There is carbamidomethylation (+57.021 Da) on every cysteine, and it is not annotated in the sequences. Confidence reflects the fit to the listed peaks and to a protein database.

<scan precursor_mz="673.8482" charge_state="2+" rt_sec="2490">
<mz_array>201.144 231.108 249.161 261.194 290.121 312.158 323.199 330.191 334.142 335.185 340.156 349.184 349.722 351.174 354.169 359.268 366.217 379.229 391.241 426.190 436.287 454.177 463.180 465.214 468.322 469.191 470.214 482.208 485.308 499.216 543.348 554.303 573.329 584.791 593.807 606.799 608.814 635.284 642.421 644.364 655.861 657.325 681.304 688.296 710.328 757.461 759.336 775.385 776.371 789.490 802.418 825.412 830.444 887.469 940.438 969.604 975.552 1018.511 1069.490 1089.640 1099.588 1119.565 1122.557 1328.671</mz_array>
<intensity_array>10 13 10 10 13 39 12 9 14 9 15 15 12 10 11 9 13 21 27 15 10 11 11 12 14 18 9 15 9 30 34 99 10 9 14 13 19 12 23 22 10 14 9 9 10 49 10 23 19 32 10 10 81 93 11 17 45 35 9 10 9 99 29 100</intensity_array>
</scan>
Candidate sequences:
1. QVTMGYIYMLK - confident, 99%
Modified residues: none
Formula: C62H99N13O16S2
Theoretical neutral mass: 1345.6774 Da
Precursor error: +3.3 ppm
Explained intensity: 37%
Source protein: DNA-directed RNA polymerase subunit beta (rpoB, Q57CP8)
Protein's organism: Brucella abortus
Measured neutral mass: 1345.682 Da
Order not shown by the fragments: Q1-V2, Y6-I7, M9-K11
Ion assignments:
312.158,b(3)-NH3
391.241,y(3)
554.303,y(4)
775.385,b(7)-H2O
776.371,b(7)-NH3
830.444,y(6)
887.469,y(7)
1018.511,y(8)
1069.490,b(9)-H2O
1119.565,y(9)
Probable co-eluting peptide: EEIDAFVPSVIK [z=2] - y(3) 359.268, y(5) 543.348, y(6) 642.421, y(7) 789.490, y(9) 975.552

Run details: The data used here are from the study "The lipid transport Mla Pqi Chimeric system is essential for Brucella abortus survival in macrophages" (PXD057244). The sample material stems from Brucella abortus. Sample conditions: material: cell lysate; extract: Strep-tag affinity pull-down of MpcA (MagStrep XT beads). Protease for the digest: trypsin. Mass spectrometer used: timsTOF Pro.